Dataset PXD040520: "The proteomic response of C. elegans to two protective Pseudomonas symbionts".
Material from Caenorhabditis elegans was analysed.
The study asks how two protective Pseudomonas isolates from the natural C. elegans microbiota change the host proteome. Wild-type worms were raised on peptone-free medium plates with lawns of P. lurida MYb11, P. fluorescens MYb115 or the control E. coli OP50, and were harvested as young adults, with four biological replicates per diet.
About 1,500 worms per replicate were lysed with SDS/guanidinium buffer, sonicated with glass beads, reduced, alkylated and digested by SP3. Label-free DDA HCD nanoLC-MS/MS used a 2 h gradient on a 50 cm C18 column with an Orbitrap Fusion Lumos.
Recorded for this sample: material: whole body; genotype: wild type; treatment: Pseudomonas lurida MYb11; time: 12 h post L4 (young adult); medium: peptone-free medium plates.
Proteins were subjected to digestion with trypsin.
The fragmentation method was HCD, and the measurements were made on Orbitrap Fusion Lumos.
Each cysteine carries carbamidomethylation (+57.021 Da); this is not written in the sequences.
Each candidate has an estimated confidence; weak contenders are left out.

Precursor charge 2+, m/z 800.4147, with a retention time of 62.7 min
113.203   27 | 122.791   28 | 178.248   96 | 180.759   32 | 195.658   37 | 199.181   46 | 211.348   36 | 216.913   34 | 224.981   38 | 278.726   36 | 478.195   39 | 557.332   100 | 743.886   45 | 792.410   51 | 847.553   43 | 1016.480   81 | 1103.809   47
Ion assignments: y5+ 557.332, y9+ 1016.480, y13++ 743.886, a2+ 199.181
Peptide call: ILDNKDNETPEAIK
Match probability: 60%